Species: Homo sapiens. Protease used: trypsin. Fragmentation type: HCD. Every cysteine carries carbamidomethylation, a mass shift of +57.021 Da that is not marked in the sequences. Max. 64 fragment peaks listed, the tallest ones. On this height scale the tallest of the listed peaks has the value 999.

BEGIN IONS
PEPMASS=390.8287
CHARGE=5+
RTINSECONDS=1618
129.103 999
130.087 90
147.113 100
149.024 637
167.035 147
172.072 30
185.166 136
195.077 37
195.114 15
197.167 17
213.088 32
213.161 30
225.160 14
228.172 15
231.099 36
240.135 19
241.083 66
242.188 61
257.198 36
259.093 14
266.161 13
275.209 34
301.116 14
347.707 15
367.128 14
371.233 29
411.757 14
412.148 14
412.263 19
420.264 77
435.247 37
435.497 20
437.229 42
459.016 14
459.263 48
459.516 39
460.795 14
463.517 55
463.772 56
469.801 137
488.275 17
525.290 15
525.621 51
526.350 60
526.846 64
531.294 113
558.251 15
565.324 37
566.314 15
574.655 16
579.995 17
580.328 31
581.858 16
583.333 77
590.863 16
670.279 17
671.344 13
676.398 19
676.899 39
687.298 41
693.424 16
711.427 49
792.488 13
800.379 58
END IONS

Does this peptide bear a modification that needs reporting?
No, none to report.

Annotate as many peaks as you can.
147.11 [y1+ +K], 275.21 [y2+ +K], 583.33 [y5+ +GNH], 195.11 [y5+++], 711.43 [y6+ +K], 420.26 [y7++ +K], 469.80 [y8++ +V], 590.86 [y10++ +EL], 676.40 [y12++ +GN], 580.00 [y15+++ +KEE], 213.16 [b2+ +VL], 129.10 [y1-H2O+], 130.09 [y1-NH3+], 257.20 [y2-H2O+], 347.71 [y6-NH3++], 411.76 [y7-NH3++], 581.86 [y10-H2O++], 185.17 [a2+], 301.12 [internal-EGN], 371.23 [internal-LKE], 437.23 [internal-KGNH], 580.33 [y15+++ isotope]

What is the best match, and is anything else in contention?
VLKEEGNELVKKGNHKK, 99%

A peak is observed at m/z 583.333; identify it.
Peak at m/z 583.333, assigned y5+: the last 5 residues (GNHKK), charge 1+.

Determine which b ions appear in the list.
b2.

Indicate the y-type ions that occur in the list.
y1, y2, y5, y6, y7, y8, y10, y12 and y15.